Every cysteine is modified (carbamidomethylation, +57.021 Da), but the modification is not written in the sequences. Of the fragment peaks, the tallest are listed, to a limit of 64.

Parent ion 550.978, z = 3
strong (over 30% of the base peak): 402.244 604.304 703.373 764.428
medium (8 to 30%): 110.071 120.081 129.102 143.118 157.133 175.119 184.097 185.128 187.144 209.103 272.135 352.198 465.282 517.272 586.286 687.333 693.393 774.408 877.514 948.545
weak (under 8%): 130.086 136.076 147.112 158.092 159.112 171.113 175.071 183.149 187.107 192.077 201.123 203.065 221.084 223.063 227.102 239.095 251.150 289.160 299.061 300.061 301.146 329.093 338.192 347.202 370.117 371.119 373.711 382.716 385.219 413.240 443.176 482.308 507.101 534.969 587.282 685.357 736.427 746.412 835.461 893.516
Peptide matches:
* TLHIK(succ)ALAVSDLNR | very strong
Modifications: succinylation on K5
Chemical formula: C72H123N21O23
Monoisotopic mass: 1649.9101 Da
Explained intensity: 73%
Backbone bonds with an ion: 11 of 13
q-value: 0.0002
Measured neutral mass: 1649.912 Da
Order not shown by the fragments: T1-H3
Labelled peaks:
604.30: y5
402.24: y3
764.43: b6
703.37: y6
774.41: y7
517.27: y4
175.12: y1
352.20: b3
110.07: imm. H
877.51: b7
693.39: b5
143.12: internal-AV-CO
948.55: b8
465.28: b4
272.14: y2-NH3
187.14: a2
157.13: internal-AL-CO
185.13: internal-AL
289.16: y2
347.20: b5²⁺
171.11: internal-AV
382.72: b6²⁺
251.15: internal-LH
385.22: y3-NH3
587.28: y5-NH3
746.41: b6-H2O
373.71: b6-H2O²⁺
203.07: internal-SD
159.11: internal-VS-CO
187.11: internal-VS
158.09: y1-NH3
338.19: b5-H2O²⁺
413.24: internal-IK(succ)A
685.36: y6-H2O
175.07: internal-SD-CO

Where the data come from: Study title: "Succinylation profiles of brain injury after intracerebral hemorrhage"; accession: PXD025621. Species: Mus musculus. Conditions of this sample: strain: C57BL/6; material: brain tissue; treatment: sham (saline injection); time: 3 days after surgery; extract: succinyllysine-enriched peptides. Digest: trypsin. MS2 spectra: HCD, acquired on Q Exactive HF.